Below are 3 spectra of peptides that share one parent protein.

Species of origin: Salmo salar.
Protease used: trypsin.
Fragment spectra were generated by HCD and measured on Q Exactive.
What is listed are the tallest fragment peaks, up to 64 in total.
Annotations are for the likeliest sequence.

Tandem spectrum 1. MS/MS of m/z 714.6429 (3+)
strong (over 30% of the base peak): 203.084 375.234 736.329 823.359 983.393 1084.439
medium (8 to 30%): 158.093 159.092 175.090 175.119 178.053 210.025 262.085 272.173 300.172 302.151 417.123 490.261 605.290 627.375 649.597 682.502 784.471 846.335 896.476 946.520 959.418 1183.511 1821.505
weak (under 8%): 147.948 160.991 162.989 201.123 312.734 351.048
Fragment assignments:
* 158.093 = y1-NH3+
* 175.090 = a2+
* 175.119 = y1+
* 201.123 = internal VT
* 203.084 = b2+
* 262.085 = internal TC(cam)
* 302.151 = b3+
* 375.234 = y3+
* 417.123 = internal DDAD
* 490.261 = y4+
* 605.290 = y5+
* 736.329 = y6+
* 823.359 = y7+
* 846.335 = b8+
* 959.418 = b9+
* 983.393 = y8+
* 1084.439 = y9+
* 1183.511 = y10+
Suggested sequence: MAVDDADQLVTC(cam)SMDDTVR (confident)

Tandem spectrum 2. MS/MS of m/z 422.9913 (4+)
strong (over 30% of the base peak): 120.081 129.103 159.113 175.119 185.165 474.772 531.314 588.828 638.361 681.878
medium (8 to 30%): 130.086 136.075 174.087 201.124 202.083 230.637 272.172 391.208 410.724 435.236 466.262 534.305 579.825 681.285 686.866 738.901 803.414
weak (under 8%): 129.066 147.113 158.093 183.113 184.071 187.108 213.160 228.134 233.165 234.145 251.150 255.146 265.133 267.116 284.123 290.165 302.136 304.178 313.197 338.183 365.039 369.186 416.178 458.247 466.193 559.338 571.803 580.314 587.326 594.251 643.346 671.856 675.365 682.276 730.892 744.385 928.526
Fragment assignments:
* 136.075 = imm. Y
* 158.093 = y1-NH3+
* 159.113 = internal SV-CO
* 174.087 = internal NS-CO
* 175.119 = y1+
* 184.071 = internal NS-H2O
* 185.165 = a2+
* 187.108 = internal SV
* 202.083 = internal NS
* 213.160 = b2+
* 228.134 = internal IN
* 284.123 = internal SVD-H2O
* 302.136 = internal SVD
* 338.183 = y2+
* 410.724 = y6++
* 416.178 = internal NSVD
* 435.236 = y3+
* 466.262 = y7-NH3++
* 474.772 = y7++
* 531.314 = y8++
* 579.825 = y9-H2O++
* 580.314 = y9-NH3++
* 588.828 = y9++
* 638.361 = y10++
* 681.878 = y11++
* 738.901 = y12++
* 803.414 = y6-NH3+
Suggested sequence: VINSVDIKQTRPYR (confident)

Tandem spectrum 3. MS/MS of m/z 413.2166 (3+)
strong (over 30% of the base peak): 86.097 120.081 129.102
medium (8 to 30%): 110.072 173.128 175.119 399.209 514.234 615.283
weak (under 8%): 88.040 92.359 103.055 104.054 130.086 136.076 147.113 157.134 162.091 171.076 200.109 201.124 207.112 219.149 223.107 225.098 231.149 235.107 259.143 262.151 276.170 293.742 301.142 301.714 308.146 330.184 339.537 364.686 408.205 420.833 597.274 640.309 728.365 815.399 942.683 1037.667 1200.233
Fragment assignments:
* 86.097 = imm. L/I
* 88.040 = imm. D
* 110.072 = imm. H
* 120.081 = imm. F
* 173.128 = internal SI-CO
* 175.119 = y1+
* 200.109 = y3++
* 201.124 = internal SI
* 207.112 = internal FS-CO
* 225.098 = internal HS
* 235.107 = internal FS
* 259.143 = b2-NH3+
* 262.151 = y2+
* 276.170 = b2+
* 308.146 = y5++
* 364.686 = y6++
* 399.209 = y3+
* 408.205 = y7++
* 514.234 = y4+
* 597.274 = y5-H2O+
* 615.283 = y5+
* 728.365 = y6+
* 815.399 = y7+
Suggested sequence: FKFSITDHSR (confident)

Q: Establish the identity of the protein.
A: WD repeat-containing protein 1 (WDR1, B5X1Z0).

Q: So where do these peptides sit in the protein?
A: VINSVDIKQTRPYR (148-161), FKFSITDHSR (181-190), MAVDDADQLVTCSMDDTVR (371-389).

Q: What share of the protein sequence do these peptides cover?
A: The protein has 606 residues and they cover 43 of them (7%).